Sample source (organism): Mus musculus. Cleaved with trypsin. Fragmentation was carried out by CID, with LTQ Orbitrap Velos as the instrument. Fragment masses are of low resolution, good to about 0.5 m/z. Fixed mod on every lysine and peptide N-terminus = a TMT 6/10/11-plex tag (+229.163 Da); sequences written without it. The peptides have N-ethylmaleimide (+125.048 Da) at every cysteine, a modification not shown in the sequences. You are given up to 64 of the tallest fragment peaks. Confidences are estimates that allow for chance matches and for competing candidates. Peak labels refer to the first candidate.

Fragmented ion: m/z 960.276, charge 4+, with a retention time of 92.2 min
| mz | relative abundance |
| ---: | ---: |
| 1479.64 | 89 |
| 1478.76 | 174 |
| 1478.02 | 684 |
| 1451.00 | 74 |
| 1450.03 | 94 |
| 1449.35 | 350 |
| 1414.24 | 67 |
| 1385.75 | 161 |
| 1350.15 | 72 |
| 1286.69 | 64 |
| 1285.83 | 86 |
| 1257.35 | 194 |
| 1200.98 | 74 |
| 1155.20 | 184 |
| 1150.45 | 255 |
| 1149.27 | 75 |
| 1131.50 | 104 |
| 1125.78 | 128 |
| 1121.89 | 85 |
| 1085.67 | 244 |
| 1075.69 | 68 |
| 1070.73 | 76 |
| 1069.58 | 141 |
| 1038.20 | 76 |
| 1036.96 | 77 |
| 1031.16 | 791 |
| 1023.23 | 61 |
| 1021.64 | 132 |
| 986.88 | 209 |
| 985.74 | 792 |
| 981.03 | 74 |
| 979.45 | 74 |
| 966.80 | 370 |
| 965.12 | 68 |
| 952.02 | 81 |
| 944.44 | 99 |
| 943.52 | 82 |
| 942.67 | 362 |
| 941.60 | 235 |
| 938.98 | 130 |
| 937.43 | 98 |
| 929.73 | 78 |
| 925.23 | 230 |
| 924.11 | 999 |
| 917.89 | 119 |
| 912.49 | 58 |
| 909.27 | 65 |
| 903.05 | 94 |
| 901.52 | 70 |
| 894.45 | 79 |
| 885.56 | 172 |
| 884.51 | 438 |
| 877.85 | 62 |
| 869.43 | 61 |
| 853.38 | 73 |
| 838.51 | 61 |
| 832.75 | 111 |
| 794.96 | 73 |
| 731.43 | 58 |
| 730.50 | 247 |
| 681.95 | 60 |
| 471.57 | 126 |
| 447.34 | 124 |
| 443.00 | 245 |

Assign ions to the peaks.
ion	m/z
y2	447.34
y5	730.50
y7	884.51
y7++	443.00
y8	941.60
y8++	471.57
y10	1069.58
b6	944.44
b12++	965.12
b13++	1021.64
b14++	1085.67
b15++	1150.45
b16++	1200.98
b17++	1257.35
b18++	1285.83
b22++	1449.35
b23++	1478.02
y5 M+1	731.43
y7 M+1	885.56
y10 M+1	1070.73

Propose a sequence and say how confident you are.
DLLEEDELQEQKLQETLGQAGAGPGPSVAK, probability 99%

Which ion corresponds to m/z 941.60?
The ion y8 accounts for m/z 941.60: the last 8 residues (GPGPSVAK), charge 1+.